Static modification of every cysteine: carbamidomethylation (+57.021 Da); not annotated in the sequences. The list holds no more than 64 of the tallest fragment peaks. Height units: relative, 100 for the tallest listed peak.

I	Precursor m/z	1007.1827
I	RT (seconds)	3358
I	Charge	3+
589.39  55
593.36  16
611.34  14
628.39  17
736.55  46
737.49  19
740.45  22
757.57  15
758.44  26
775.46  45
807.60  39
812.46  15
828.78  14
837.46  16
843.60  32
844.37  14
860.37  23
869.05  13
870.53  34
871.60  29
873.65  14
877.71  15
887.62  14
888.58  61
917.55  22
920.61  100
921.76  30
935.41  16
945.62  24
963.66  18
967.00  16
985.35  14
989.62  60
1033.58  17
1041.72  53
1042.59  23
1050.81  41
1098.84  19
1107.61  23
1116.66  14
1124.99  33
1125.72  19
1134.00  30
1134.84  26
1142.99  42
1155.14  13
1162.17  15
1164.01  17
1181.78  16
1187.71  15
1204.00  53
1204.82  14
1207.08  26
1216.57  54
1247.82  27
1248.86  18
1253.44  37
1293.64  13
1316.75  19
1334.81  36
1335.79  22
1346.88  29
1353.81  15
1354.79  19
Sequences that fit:
  EAGASVVGTGRSDFPNQVNNVLAFPGIFR (almost certain)
Formula: C134H207N39O41
Monoisotopic mass: 3018.5312 Da
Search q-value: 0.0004
Observed mass: 3018.526 Da
Order not shown by the fragments: E1-V6, G8-T9, G10-D13, P15-Q17, N19-V21, P25-R29
Assignments: 920.61: y8 | 589.39: y5 | 1216.57: b24++ | 1204.00: y22++ | 1041.72: b21-H2O++ | 736.55: y6 | 1142.99: b23++ | 1050.81: b21++ | 807.60: y7 | 1253.44: y23++ | 1334.81: b14 | 1124.99: y20++ | 843.60: y15++ | 921.76: y8 iso1 | 1346.88: y12 | 1247.82: y11 | 1335.79: b14 iso1 | 737.49: y6 iso1 | 1316.75: b14-H2O | 1248.86: y11 iso1 | 837.46: b17++ | 1187.71: b13

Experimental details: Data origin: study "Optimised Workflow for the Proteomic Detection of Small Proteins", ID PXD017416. Sampled organism(s): Bacillus subtilis subsp. subtilis str. 168. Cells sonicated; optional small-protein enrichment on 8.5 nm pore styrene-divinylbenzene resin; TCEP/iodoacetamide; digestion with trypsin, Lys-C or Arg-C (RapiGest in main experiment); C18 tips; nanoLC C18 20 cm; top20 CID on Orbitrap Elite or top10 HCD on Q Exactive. Conditions of this sample: strain: 168 trp+; material: cells (intracellular proteins); extract: Arg-C digest; method: LTQ Orbitrap Elite, CID. The peptides come from proteins digested with trypsin. Fragmentation by CID. Fragment m/z values are accurate only to about 0.5.